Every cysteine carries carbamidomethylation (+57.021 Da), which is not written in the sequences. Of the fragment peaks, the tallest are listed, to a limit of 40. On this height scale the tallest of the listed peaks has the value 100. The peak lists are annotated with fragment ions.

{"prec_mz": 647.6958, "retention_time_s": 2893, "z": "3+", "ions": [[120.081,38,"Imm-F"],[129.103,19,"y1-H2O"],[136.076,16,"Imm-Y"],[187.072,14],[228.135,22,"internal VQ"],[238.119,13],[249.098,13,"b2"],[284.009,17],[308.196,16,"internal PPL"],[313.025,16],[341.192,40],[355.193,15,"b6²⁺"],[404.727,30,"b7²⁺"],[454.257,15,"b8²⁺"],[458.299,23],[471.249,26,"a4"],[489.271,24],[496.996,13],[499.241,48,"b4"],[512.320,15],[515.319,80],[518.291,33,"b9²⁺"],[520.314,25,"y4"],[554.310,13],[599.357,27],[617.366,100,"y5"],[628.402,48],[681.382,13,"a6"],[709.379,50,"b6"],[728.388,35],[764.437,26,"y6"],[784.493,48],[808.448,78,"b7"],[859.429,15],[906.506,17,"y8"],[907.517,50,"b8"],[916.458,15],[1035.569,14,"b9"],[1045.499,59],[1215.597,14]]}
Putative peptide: [-17.0265]-QHLHPIVVQAAFPPLYK 0.99
Explained intensity: 56%; Bonds covered: 9 of 16; Protein: Nuclear receptor ROR-gamma (RORC, P51449); Residues: 487-503; Observed mass: 1940.066 Da; Residues the ladder does not order: Q1-H2, L3-H4, P5-I6, P14-K17

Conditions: Sample source (organism): Homo sapiens. The peptide ions were fragmented by HCD.